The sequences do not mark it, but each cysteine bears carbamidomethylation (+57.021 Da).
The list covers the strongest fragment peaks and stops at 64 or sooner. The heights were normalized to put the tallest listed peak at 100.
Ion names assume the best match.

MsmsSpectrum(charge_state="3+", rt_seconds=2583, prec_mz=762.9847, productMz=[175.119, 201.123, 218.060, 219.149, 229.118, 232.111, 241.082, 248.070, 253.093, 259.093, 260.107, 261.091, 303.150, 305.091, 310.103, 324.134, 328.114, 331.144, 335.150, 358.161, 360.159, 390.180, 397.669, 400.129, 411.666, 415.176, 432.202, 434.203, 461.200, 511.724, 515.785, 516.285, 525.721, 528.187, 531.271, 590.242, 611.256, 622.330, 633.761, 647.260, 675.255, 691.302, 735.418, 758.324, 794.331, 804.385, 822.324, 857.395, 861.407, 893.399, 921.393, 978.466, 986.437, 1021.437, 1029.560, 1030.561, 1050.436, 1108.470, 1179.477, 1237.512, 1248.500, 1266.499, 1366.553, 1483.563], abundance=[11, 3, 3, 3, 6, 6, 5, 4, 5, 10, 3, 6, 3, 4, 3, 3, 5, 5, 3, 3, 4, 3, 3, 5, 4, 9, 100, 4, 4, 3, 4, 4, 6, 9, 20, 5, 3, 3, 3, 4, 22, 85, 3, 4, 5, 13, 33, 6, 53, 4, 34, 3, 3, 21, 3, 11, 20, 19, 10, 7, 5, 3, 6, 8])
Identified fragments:
y1+ +R: 175.119
y2+ +C: 335.150
y3+ +P: 432.202
y4+ +V: 531.271
y5+ +C: 691.302
y6+ +I: 804.385
y7+ +G: 861.407
y8+ +C: 1021.437
y9+ +S: 1108.470
y10+ +E: 1237.512
y11+ +E: 1366.553
b2+ +DH: 253.093
b3+ +M[+15.9949]: 400.129
b4+ +Q: 528.187
b5+ +F: 675.255
b6+ +F: 822.324
b6++: 411.666
b7+ +V: 921.393
b7++: 461.200
b8+ +E: 1050.436
b8++: 525.721
b9+ +E: 1179.477
b9++: 590.242
b10+ +S: 1266.499
b10++: 633.761
b12+ +CG: 1483.563
y3-NH3+: 415.176
b5-CH4SO+: 611.256
b6-CH4SO+: 758.324
b7-CH4SO+: 857.395
b8-CH4SO+: 986.437
b10-H2O+: 1248.500
a5+: 647.260
a6+: 794.331
a7+: 893.399
int VE-CO: 201.123
int CG: 218.060
int VE: 229.118
int CV-CO: 232.111
int EE-H2O: 241.082
int SC: 248.070
int EE: 259.093
int CV: 260.107
int SCG: 305.091
int CGI: 331.144
int VEE: 358.161
Leading candidate: DHM[+15.9949]QFFVEESCGICVPCR (firm, 99%)
Error: -0.2 ppm
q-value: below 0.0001
Taxon: Cupriavidus necator
Neutral mass: 2285.932 Da
Order not shown by the fragments: D1-H2

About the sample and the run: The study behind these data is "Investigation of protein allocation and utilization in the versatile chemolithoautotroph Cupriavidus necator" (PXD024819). The sample is from Cupriavidus necator H16. Conditions of this sample: strain: H16 (DSM 428); genome: GCA_000009285.2; material: whole cells; setting: chemostat steady state; medium: minimal medium, ammonium limitation (fructose carbon source); dilution rate: 0.25 per hour. Proteins were subjected to digestion with trypsin. Measured on Q Exactive HF (HCD).